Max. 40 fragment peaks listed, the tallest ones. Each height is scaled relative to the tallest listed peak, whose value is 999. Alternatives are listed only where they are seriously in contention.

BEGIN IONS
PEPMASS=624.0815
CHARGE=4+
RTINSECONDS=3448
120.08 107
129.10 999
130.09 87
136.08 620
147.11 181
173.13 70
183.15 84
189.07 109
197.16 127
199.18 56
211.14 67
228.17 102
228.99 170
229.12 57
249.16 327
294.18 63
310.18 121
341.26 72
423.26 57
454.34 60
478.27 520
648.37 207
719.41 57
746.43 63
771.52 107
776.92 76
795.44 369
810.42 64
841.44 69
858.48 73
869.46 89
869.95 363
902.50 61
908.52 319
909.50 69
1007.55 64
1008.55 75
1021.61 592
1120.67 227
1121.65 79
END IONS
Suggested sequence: YIDGLESPLKEPNKVDM(ox)IIFR
Assignment confidence: tentative, 60%
Also possible: other - tentative, 40%
Annotation: 120.08: immonium F | 136.08: immonium Y | 249.16: a2 | 810.42: y6 | 858.48: y14++ | 909.50: y7
Looks chimeric with: KVILFGIPSFK/2 at m/z 624.89, with 147.11: y1 | 228.17: b2 | 294.18: y2 | 341.26: b3 | 454.34: b4 | 478.27: y4 | 648.37: y6 | 771.52: b7 | 795.44: y7 | 908.52: y8 | 1021.61: y9 | 1120.67: y10

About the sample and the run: Experimental condition: organism: Metallosphaera javensis; material: whole cells; treatment: none (host monoculture). The sample was digested using trypsin. For these measurements the instrument was Orbitrap Exploris 480 and fragmentation was done by HCD.